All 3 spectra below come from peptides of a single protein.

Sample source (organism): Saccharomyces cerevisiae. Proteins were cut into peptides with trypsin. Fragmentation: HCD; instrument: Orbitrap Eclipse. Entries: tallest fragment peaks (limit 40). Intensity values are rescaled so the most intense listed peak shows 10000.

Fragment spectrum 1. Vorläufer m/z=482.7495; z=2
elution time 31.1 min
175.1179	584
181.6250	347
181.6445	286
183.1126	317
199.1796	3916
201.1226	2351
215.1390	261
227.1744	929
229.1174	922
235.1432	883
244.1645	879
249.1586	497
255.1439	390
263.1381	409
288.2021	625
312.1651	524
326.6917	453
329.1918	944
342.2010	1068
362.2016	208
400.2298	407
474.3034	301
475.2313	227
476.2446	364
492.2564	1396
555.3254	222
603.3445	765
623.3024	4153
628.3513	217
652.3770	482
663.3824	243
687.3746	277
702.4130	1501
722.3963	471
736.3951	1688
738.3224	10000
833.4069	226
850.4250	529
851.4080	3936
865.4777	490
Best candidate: ILDMYGPR
Reliability: 99%
Alternative assignments: nothing close
Assignments:
m/z 738.32: y6+
m/z 623.30: y5+
m/z 851.41: y7+
m/z 199.18: a2+
m/z 201.12: int(LD-CO)
m/z 492.26: y4+
m/z 342.20: b3+
m/z 329.19: y3+
m/z 227.17: b2+
m/z 229.12: int(LD)
m/z 175.12: y1+
m/z 312.17: y3-NH3+
m/z 255.14: y2-NH3+
m/z 475.23: y4-NH3+
Probably co-isolated: VYVESVLR (2+), giving b2+ 263.14, y2+ 288.20, y4+ 474.30, y5+ 603.34, y6+ 702.41, y7+ 865.48

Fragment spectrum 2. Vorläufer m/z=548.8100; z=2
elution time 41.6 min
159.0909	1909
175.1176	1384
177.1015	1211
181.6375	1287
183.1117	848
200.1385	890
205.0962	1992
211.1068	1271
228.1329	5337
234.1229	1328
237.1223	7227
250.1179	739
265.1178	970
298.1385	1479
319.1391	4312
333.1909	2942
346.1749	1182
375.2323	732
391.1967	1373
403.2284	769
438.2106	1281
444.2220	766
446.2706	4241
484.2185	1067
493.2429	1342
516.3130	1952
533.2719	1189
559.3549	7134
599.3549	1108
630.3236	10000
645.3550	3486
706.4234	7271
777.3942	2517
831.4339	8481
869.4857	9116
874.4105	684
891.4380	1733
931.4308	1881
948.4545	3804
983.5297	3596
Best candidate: INYFIATVR
Reliability: 99%
Alternative assignments: nothing close
Assignments:
m/z 869.49: y7+
m/z 706.42: y6+
m/z 559.35: y5+
m/z 228.13: b2+
m/z 446.27: y4+
m/z 983.53: y8+
m/z 175.12: y1+
m/z 391.20: b3+
m/z 211.11: b2-NH3+
m/z 200.14: a2+
m/z 375.23: y3+
Probably co-isolated: FGNFPAEWK (2+), giving b2+ 205.10, b3+ 319.14, y2+ 333.19, y4+ 533.27, y5+ 630.32, y6+ 777.39, y7+ 891.44, y8+ 948.45

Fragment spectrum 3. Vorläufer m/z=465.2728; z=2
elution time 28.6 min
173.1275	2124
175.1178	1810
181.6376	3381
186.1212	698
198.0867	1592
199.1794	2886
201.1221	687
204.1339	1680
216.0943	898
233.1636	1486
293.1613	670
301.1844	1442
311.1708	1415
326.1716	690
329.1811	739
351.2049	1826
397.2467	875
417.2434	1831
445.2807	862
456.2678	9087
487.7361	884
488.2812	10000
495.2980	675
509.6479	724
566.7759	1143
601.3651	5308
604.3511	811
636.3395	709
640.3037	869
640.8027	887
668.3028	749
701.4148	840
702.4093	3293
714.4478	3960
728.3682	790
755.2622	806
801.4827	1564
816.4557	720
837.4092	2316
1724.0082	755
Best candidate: QSLIAIER
Reliability: 99%
Alternative assignments: nothing close
Assignments:
m/z 488.28: y4+
m/z 456.27: prec-H2O++
m/z 601.37: y5+
m/z 714.45: y6+
m/z 173.13: int(SL-CO)
m/z 417.24: y3+
m/z 175.12: y1+
m/z 198.09: b2-H2O+
m/z 801.48: y7+
m/z 301.18: y5++
m/z 311.17: b3-H2O+
m/z 216.09: b2+
m/z 329.18: b3+
m/z 201.12: int(SL)

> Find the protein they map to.
Protein FMP42 (FMP42, Q04991).

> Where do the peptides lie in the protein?
ILDMYGPR (84-91), QSLIAIER (248-255), INYFIATVR (318-326).

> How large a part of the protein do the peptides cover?
25 of 504 residues, which is 5%.